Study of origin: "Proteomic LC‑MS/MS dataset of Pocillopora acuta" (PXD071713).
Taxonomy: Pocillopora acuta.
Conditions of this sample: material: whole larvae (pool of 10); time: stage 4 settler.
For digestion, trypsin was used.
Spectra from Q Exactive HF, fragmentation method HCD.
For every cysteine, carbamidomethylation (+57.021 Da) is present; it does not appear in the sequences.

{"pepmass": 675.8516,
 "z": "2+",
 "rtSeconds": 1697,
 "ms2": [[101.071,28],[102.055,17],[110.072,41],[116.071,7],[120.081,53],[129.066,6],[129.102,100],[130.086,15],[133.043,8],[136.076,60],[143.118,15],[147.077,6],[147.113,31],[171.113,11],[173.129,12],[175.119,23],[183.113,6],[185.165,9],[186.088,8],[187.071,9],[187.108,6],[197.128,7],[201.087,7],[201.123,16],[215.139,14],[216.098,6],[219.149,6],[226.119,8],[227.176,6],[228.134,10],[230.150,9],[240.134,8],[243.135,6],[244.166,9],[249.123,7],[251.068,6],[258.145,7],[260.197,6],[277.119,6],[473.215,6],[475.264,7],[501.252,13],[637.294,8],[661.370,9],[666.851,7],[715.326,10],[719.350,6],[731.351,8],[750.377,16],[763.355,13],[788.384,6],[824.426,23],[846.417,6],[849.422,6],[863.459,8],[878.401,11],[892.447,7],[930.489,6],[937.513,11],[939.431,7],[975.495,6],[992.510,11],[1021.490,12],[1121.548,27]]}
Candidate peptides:
#1 TKEEILEEFGR (0.99)
Explained intensity: 21%
Backbone bonds with an ion: 6 of 10
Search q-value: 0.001
Fragment matches:
* 102.055 = immonium E
* 120.081 = immonium F
* 175.119 = y1
* 230.150 = b2
* 637.294 = y5
* 666.851 = precursor-H2O++
* 750.377 = y6
* 863.459 = y7
* 992.510 = y8
* 1121.548 = y9